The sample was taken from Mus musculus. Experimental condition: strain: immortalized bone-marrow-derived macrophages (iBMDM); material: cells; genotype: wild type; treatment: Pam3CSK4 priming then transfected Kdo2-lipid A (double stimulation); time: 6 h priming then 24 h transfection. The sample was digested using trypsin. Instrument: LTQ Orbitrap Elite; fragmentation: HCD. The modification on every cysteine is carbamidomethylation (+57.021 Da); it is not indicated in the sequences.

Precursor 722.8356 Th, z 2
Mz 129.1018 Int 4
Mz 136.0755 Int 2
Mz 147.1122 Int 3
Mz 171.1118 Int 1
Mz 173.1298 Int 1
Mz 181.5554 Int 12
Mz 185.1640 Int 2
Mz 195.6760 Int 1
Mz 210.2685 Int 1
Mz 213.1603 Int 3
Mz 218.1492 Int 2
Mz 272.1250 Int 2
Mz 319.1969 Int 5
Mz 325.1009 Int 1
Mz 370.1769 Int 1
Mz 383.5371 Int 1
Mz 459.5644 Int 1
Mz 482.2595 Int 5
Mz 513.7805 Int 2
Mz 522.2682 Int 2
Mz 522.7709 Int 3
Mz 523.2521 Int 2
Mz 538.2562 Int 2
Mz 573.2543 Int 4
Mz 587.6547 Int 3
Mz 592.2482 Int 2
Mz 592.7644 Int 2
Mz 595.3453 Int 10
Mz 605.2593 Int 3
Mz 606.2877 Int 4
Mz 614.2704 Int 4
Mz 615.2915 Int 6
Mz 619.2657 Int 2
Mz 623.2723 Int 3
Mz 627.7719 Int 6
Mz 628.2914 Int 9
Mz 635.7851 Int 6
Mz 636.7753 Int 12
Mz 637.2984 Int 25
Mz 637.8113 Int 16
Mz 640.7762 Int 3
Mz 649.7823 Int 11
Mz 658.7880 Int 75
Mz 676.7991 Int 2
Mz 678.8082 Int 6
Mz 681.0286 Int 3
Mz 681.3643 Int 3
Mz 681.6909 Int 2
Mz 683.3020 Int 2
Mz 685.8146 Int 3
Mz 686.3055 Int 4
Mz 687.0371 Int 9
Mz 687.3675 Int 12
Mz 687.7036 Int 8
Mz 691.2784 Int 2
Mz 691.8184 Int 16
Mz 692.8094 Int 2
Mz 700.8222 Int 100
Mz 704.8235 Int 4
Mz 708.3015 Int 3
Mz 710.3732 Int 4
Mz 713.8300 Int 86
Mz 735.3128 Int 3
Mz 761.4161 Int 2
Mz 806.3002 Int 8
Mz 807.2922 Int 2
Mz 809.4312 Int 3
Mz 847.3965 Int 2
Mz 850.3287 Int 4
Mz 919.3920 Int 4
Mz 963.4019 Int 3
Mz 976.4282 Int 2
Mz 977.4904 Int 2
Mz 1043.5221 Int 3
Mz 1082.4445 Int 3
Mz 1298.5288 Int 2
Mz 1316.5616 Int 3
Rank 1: GNPTVEVDLYTAK plus a calcium ion in place of two protons (+37.947 Da), site not determined
Match probability: 90%
Measured neutral mass: 1443.657 Da
Explained peaks: y1-H2O+ = 129.1018 | immonium Y = 136.0755 | y1+ = 147.1122 | y2+ = 218.1492 | y3+ = 319.1969 | b4+ = 370.1769 | y4+ = 482.2595 | y9++ = 538.2562 | y5+ = 595.3453 | y11-H2O++ = 628.2914 | y11++ = 637.2984 | y12-NH3++ = 685.8146 | y6+ = 710.3732 | parent-H2O++ = 713.8300 | b7+ = 735.3128 | y7+ = 809.4312 | b8+ = 850.3287 | b9+ = 963.4019 | y8+ = 976.4282